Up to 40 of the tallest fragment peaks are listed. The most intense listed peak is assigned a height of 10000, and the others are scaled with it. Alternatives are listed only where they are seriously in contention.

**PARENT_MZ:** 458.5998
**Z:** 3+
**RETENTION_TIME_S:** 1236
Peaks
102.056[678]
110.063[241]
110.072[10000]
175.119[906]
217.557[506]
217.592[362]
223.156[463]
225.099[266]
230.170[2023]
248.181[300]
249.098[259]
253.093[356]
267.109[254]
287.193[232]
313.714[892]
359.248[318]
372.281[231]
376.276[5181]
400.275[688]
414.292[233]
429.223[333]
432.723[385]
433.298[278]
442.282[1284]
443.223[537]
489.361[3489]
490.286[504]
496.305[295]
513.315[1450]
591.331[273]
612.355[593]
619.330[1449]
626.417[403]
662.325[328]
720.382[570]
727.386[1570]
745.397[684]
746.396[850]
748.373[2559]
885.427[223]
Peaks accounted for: 376.28 y1; 489.36 y2; 626.42 y3; 313.71 y3^2; 619.33 b3; 748.37 b4; 885.43 b5; 443.22 b5^2; 359.25 y1-NH3; 591.33 a3; 720.38 a4; 249.10 int(EH-H2O); 267.11 int(EH); 102.06 imm(E); 110.07 imm(H); 230.17 whole tag
Ranked matches:
  [+229.1629]-ELM[+15.9949]EHLK[+229.1629]	highly likely
Modified residues: a TMT 6/10/11-plex tag on the N-terminus, oxidation on M3 and a TMT 6/10/11-plex tag on K7; Formula: C55[13C]8H106N12[15N]2O17S; Calculated mass: 1372.7790 Da; Precursor error: -1.1 ppm; Matched intensity: 69%; Organism: Rattus norvegicus; Neutral mass: 1372.778 Da; Residues whose order the peaks leave open: E1-M3

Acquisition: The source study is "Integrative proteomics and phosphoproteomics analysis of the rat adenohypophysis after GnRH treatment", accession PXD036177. The sample analysed here came from Rattus norvegicus. The sample: material: adenohypophysis; multiplexed conditions: negative control and GnRH (gonadorelin) treated. The protease here was trypsin. Recorded with HCD fragmentation (instrument: Q Exactive HF).